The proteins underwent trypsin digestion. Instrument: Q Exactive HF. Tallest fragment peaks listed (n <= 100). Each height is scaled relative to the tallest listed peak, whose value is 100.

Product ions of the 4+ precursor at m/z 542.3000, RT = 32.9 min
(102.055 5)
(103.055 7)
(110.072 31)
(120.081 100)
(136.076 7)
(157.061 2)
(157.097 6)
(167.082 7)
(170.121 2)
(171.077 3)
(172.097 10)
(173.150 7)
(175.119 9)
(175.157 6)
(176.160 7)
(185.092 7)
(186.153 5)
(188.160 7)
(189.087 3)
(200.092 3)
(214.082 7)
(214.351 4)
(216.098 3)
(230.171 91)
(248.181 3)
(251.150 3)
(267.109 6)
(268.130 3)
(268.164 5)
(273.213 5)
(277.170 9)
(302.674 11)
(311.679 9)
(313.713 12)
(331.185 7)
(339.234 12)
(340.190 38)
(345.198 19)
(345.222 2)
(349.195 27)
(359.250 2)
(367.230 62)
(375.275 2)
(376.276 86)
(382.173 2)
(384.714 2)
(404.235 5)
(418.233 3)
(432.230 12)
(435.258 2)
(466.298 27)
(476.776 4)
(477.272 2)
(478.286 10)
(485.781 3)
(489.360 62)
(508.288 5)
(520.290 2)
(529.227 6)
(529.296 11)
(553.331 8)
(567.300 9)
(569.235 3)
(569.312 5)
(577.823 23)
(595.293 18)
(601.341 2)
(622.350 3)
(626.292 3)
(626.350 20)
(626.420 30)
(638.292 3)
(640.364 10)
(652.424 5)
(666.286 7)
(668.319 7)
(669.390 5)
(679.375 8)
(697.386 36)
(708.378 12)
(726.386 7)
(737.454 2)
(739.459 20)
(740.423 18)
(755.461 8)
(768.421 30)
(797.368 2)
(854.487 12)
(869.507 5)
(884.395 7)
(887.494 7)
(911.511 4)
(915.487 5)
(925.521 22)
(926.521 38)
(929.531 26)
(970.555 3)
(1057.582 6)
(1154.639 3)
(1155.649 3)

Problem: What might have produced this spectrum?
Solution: [TMT6plex]-HVSSGAFPPSTNEHLK[TMT6plex] (prob. 99%)

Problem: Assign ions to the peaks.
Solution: 102.055 imm E, 110.072 imm H, 120.081 imm F, 157.097 internal PS-CO, 167.082 internal PS-H2O, 171.077 internal ST-H2O, 185.092 internal PS, 189.087 internal ST, 216.098 internal TN, 230.171 cleaved tag, 251.150 internal HL, 267.109 internal EH, 268.164 b3-H2O++, 277.170 b3++, 311.679 b4-H2O++, 313.713 y3++, 339.234 a1, 340.190 b5-H2O++, 349.195 b5++, 359.250 y1-NH3, 367.230 b1, 376.276 y1, 384.714 b6++, 435.258 y5++, 466.298 b2, 476.776 y6-H2O++, 477.272 y6-NH3++, 485.781 y6++, 489.360 y2, 520.290 y7-H2O++, 529.227 internal PSTNE, 529.296 y7++, 553.331 b3, 569.312 y8-NH3++, 577.823 y8++, 622.350 b4-H2O, 626.350 y9++, 626.420 y3, 640.364 b4, 666.286 internal PSTNEH, 669.390 a5, 679.375 b5-H2O, 697.386 b5, 737.454 y4-H2O, 740.423 a6, 755.461 y4, 768.421 b6, 869.507 y5, 887.494 a7, 915.487 b7, 970.555 y6, 1057.582 y7, 1154.639 y8, 1155.649 y8 M+1

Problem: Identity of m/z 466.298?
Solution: The peak at m/z 466.298 is assigned to b2, which represents the first 2 residues (HV), charge 1+.